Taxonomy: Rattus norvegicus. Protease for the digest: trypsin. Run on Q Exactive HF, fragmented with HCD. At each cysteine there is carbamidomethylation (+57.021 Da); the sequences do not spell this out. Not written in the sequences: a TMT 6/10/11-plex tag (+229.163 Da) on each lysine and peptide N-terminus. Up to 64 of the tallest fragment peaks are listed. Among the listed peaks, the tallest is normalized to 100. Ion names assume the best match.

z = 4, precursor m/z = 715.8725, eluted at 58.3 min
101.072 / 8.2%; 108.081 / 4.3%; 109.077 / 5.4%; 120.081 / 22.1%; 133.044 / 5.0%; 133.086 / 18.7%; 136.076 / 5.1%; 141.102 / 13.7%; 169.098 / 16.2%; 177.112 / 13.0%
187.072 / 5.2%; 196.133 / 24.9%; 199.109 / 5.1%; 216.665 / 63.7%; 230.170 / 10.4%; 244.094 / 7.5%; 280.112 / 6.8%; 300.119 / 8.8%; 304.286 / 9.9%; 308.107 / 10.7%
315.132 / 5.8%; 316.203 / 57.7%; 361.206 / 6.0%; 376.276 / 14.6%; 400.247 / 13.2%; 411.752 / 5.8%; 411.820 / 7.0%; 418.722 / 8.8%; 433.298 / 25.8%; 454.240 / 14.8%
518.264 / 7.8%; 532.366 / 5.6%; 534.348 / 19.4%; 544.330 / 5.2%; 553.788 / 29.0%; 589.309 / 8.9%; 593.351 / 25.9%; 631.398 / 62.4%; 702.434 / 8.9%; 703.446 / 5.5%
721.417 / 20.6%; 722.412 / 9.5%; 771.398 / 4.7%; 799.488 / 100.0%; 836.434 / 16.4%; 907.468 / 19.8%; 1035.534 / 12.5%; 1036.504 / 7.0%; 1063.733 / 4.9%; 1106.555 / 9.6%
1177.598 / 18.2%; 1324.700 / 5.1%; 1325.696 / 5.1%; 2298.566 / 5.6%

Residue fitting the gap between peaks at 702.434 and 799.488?
The residue mass of proline (P) is 97.053, which matches the gap of 97.054.

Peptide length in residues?
Peptide length = 22 residues.

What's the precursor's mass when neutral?
A neutral mass of 2859.461 Da follows from (m/z − 1.00728) × 4.

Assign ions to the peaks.
y1 at 376.276, y2 at 433.298, y3 at 534.348, y4 at 631.398, y4++ at 316.203, y5 at 702.434, y6 at 799.488, y6++ at 400.247, b3 at 593.351, b4 at 721.417, b5 at 836.434, b6 at 907.468, b7 at 1035.534, b8 at 1106.555, b9 at 1177.598, internal PA-CO at 141.102, internal PA at 169.098, internal N[Deamidated]A at 187.072, internal PT at 199.109, internal QN[Deamidated] at 244.094, internal FC-CO at 280.112, internal FC at 308.107, internal QN[Deamidated]A at 315.132, imm. Q at 101.072, imm. F at 120.081, imm. C(cam) at 133.044, imm. Y at 136.076, cleaved tag at 230.170

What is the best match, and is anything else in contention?
YSIQN[Deamidated]AQAAFCFSETIPAPTGK [confident]

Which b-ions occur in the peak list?
b3, b4, b5, b6, b7, b8 and b9.